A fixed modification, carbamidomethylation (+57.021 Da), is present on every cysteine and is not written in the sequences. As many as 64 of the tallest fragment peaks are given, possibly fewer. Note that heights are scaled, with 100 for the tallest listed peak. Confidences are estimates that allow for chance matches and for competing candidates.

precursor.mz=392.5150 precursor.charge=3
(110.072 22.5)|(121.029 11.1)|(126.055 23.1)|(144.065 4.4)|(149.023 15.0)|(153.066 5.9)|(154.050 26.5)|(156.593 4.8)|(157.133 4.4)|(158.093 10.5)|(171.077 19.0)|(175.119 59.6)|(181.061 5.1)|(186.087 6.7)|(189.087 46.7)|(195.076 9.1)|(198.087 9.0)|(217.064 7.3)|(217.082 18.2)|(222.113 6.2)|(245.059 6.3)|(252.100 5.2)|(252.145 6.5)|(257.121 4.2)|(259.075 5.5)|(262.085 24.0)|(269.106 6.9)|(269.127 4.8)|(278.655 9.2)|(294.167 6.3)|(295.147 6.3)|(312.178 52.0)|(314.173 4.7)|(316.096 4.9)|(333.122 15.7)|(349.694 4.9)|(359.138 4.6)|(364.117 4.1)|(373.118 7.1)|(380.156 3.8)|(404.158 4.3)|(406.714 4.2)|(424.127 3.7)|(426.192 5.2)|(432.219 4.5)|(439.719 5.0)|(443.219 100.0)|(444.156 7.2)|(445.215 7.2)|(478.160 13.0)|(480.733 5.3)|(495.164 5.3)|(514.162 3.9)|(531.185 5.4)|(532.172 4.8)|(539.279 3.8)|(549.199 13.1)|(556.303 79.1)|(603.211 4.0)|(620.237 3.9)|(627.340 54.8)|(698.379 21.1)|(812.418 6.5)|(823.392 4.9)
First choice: SEM(+15.99)NAALMHR (99%)
Modifications: oxidation on M3; Molecular formula: C46H78N16O16S2; Calculated monoisotopic mass: 1174.5223 Da; Error: +0.7 ppm; Share of listed intensity explained: 72%; Species: Homo sapiens; Observed mass: 1174.523 Da; Order not shown by the fragments: S1-E2
Fragment annotation:
175.119 y1+
312.178 y2+
156.593 y2++
443.219 y3+
222.113 y3++
556.303 y4+
278.655 y4++
627.340 y5+
314.173 y5++
698.379 y6+
349.694 y6++
812.418 y7+
406.714 y7++
217.082 b2+
364.117 b3+
478.160 b4+
549.199 b5+
620.237 b6+
158.093 y1-NH3+
294.167 y2-H2O+
426.192 y3-NH3+
539.279 y4-NH3+
531.185 b5-H2O+
532.172 b5-NH3+
603.211 b6-NH3+
189.087 a2+
186.087 NA internal
262.085 M(+15.99)N internal
269.106 MH internal
333.122 M(+15.99)NA internal
404.158 M(+15.99)NAA internal
110.072 imm(H)

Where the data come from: The origin of the sample is Homo sapiens. Fragmentation used: HCD.